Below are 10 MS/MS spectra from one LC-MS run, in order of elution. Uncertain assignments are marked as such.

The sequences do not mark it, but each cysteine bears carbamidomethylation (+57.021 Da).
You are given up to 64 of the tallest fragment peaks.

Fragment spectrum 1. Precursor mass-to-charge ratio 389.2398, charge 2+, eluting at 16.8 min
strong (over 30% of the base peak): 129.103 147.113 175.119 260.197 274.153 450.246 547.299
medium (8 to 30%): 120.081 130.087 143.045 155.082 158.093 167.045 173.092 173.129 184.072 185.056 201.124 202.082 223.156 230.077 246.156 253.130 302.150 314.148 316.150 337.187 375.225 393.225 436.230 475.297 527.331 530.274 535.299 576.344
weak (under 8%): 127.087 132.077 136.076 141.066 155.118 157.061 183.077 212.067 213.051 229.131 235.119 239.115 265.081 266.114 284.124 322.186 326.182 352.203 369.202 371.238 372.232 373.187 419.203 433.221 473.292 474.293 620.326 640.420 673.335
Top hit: HIALPAR
Confidence in the match: 0.90
Also possible: -
What each peak is: {"y1-NH3": 158.093, "y1": 175.119, "a2": 223.156, "y2-NH3": 229.131, "y2": 246.156, "b3": 322.186, "y3-NH3": 326.182, "y5": 527.331, "y6": 640.420}

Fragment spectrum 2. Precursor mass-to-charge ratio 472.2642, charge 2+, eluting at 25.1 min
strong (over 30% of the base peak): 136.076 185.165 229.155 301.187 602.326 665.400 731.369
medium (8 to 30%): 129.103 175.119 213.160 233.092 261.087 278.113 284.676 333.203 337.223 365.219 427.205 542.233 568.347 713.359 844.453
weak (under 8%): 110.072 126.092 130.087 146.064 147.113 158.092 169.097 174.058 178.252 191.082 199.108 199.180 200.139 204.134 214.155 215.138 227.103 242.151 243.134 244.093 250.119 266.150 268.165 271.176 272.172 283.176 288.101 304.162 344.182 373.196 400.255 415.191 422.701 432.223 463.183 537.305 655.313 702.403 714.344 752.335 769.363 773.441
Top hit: VIEGLQER
Confidence in the match: 0.99
Also possible: -
What each peak is: {"y1-NH3": 158.092, "y1": 175.119, "a2": 185.165, "b2": 213.160, "y2": 304.162, "y3-NH3": 415.191, "y3": 432.223, "y5": 602.326, "y6-H2O": 713.359, "y6-NH3": 714.344, "y6": 731.369, "y7": 844.453}
Likely also present: YNPPAVPGK (2+, m/z 471.76): y1 147.113, y2 204.134, b2 278.113, y3 301.187, y4 400.255, y6 568.347, y7 665.400

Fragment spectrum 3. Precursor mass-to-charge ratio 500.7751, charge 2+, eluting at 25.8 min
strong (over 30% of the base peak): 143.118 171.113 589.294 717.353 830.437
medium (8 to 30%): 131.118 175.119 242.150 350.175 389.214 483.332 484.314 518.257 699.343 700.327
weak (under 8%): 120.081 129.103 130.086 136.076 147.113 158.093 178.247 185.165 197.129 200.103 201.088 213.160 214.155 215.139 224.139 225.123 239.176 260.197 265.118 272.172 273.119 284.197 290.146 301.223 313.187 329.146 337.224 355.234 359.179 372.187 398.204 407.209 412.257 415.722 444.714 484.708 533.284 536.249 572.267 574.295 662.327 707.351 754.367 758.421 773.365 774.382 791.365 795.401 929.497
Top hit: AVLQAEVDR
Confidence in the match: 0.99
Also possible: -
What each peak is: {"a2": 143.118, "y1-NH3": 158.093, "b2": 171.113, "y1": 175.119, "internal VL-CO": 185.165, "internal QA": 200.103, "internal AE": 201.088, "internal VL": 213.160, "internal LQ-CO": 214.155, "internal LQ": 242.150, "y2-NH3": 273.119, "b3": 284.197, "y2": 290.146, "internal LQA": 313.187, "internal QAE": 329.146, "y6-H2O 2+": 350.175, "y6 2+": 359.179, "y3-NH3": 372.187, "y3": 389.214, "y7-NH3 2+": 407.209, "b4": 412.257, "y7 2+": 415.722, "y4": 518.257, "y5-NH3": 572.267, "y5": 589.294, "y6-H2O": 699.343, "y6-NH3": 700.327, "y6": 717.353, "y7": 830.437, "y8": 929.497}

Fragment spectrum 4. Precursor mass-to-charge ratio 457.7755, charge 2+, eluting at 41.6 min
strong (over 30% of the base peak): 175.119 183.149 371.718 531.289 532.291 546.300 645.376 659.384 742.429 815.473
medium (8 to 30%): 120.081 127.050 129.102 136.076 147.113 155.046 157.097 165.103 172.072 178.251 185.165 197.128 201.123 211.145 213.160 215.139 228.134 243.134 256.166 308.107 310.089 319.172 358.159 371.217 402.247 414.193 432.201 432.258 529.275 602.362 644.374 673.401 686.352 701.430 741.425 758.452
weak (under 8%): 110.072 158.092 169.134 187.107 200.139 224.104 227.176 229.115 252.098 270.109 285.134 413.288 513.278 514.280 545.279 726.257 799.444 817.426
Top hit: VGVINLSGR
Confidence in the match: 0.99
Also possible: -
What each peak is: {"a2": 129.102, "b2": 157.097, "y1-NH3": 158.092, "y1": 175.119, "b3": 256.166, "y3": 319.172, "y7-NH3 2+": 371.217, "y4": 432.258, "y5-NH3": 529.275, "y5": 546.300, "y6": 659.384, "y7-NH3": 741.425, "y7": 758.452, "y8": 815.473}

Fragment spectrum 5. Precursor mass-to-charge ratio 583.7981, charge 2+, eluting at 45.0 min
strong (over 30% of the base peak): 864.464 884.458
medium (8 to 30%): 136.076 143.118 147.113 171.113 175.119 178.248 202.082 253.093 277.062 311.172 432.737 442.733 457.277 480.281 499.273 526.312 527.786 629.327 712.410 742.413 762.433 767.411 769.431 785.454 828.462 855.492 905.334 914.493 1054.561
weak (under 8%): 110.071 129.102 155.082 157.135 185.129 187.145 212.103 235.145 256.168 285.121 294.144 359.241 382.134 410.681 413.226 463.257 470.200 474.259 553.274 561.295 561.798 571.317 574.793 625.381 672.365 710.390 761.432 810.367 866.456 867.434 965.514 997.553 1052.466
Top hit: NSTPGMVYGLK
Confidence in the match: 0.99
Also possible: -
What each peak is: {"y1-H2O": 129.102, "Y immonium": 136.076, "y1": 147.113, "b2": 202.082, "b3-H2O": 285.121, "y8 2+": 432.737, "y4-NH3": 463.257, "y9-H2O 2+": 474.259, "y4": 480.281, "p-H2O 2+": 574.793, "y6": 710.390, "y7": 767.411, "y8": 864.464, "y9": 965.514}

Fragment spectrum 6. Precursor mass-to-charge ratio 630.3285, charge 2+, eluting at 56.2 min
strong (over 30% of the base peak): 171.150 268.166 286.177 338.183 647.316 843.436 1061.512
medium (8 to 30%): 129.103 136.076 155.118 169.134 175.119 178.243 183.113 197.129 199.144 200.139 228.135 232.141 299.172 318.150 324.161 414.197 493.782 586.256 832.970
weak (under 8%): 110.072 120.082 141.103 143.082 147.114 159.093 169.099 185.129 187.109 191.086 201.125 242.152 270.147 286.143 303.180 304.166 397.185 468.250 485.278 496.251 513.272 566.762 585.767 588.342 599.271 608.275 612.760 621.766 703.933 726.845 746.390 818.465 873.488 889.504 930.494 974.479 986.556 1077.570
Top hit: VVSMPVPPDYR
Confidence in the match: 0.99
Also possible: -
What each peak is: {"Y immonium": 136.076, "internal VS-H2O": 169.099, "internal PV-CO": 169.134, "a2": 171.150, "y1": 175.119, "internal VS": 187.109, "internal PV": 197.129, "b2": 199.144, "b3-H2O": 268.166, "b3": 286.177, "internal VSM": 318.150, "y5 2+": 324.161, "y2": 338.183, "y5": 647.316, "y6": 746.390, "y7": 843.436, "y8": 974.479, "y9": 1061.512}

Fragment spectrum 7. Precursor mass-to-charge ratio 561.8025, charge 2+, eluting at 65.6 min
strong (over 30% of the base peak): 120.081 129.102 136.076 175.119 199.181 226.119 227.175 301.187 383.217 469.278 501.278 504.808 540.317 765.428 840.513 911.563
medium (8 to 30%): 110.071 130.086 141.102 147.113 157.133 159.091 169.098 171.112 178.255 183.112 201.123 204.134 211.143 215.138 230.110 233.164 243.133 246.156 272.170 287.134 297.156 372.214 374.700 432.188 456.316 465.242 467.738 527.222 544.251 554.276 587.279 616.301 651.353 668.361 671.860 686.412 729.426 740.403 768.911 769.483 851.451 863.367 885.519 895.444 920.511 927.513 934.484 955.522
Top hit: [Gln->pyro-Glu]-QVFPQAPAPGK
Confidence in the match: 0.99
Also possible: -
What each peak is: {"F immonium": 120.081, "y1-H2O": 129.102, "y1-NH3": 130.086, "y1": 147.113, "a2": 183.112, "y2": 204.134, "internal APG": 226.119, "internal PQA": 297.156, "y3": 301.187, "y8-NH3 2+": 374.700, "y8 2+": 383.217, "y5": 469.278, "y6": 540.317, "y8": 765.428}

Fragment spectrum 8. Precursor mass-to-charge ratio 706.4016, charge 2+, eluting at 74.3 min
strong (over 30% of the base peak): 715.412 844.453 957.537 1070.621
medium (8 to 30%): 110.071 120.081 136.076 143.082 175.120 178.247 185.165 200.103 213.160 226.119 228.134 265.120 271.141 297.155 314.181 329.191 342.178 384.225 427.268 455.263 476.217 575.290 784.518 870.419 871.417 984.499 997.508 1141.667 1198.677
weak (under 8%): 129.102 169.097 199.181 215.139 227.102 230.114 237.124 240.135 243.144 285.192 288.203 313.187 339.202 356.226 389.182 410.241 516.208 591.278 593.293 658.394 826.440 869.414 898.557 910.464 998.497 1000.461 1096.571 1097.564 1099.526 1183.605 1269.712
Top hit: AAAGAILEGQELLR
Confidence in the match: 0.50
Also possible: AAAGALLEGQELLR, 0.50
Leucine and isoleucine cannot be told apart here.
What each peak is (best match): {"b2": 143.082, "y1": 175.120, "internal AAG": 200.103, "a4": 243.144, "b4": 271.141, "y2": 288.203, "internal AGAI": 313.187, "a5": 314.181, "b5": 342.178, "a6": 427.268, "b6": 455.263, "y5": 658.394, "y6": 715.412, "y7-H2O": 826.440, "y7": 844.453, "y8": 957.537, "y9": 1070.621, "y10": 1141.667, "y11": 1198.677, "y12": 1269.712}

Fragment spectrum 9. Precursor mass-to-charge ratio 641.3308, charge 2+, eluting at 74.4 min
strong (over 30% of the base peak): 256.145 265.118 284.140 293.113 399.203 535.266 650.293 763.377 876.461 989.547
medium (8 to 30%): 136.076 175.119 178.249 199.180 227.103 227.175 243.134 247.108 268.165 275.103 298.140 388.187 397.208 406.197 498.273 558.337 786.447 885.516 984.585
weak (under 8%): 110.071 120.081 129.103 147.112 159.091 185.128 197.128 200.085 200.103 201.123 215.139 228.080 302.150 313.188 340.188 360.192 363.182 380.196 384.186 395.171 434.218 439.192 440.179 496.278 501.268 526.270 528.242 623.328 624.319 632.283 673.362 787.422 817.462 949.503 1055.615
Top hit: EYILIDTAGMR
Confidence in the match: 0.99
Also possible: -
What each peak is: {"Y immonium": 136.076, "y1": 175.119, "internal IL-CO": 199.180, "internal IL": 227.175, "a2": 265.118, "b2-H2O": 275.103, "b2": 293.113, "y3": 363.182, "b3-H2O": 388.187, "b3": 406.197, "y4": 434.218, "b4-H2O": 501.268, "y5": 535.266, "y6-H2O": 632.283, "y6": 650.293, "y7": 763.377, "y8": 876.461, "y9": 989.547}

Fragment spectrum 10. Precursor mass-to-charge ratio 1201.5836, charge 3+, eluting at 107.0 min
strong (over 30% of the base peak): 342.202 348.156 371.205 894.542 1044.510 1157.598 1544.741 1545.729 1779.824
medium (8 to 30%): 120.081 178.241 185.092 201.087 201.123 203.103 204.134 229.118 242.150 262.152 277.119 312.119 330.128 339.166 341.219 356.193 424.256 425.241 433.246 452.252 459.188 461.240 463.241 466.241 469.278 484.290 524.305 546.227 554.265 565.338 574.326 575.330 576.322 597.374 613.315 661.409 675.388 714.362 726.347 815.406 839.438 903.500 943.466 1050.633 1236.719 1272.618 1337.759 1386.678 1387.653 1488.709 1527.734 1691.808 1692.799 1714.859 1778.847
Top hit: LDLLTVDGSGGGTGMSPWNM[Oxidation]METWGVPSILLHSK
Confidence in the match: 0.35
Also possible: LDLLTVDGSGGGTGM[Oxidation]SPWNMMETWGVPSILLHSK, 0.30; LDLLTVDGSGGGTGMSPWNMM[Oxidation]ETWGVPSILLHSK, 0.25
The fragments leave the site open.
What each peak is (best match): {"a2": 201.123, "b2": 229.118, "b3": 342.202, "y3": 371.205, "y4": 484.290, "y5": 597.374, "internal PSILLH": 661.409, "y8": 894.542, "y10": 1050.633, "y11": 1236.719, "y12": 1337.759}
Likely also present: EAEFFSFGTNDLTQTTFGFSR (2+, m/z 1201.55): b2 201.087, y2 262.152, b3 330.128, y4 466.241, y6 714.362, y7 815.406, y8 943.466, y9 1044.510, y10 1157.598, y11 1272.618, y14 1544.741, y15 1691.808, y16 1778.847

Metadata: Derived from Moorella thermoacetica ATCC 39073. Sample conditions: strain: ATCC 39073. The digest was prepared with trypsin. Precursors were fragmented using HCD; instrument: Orbitrap Fusion Lumos.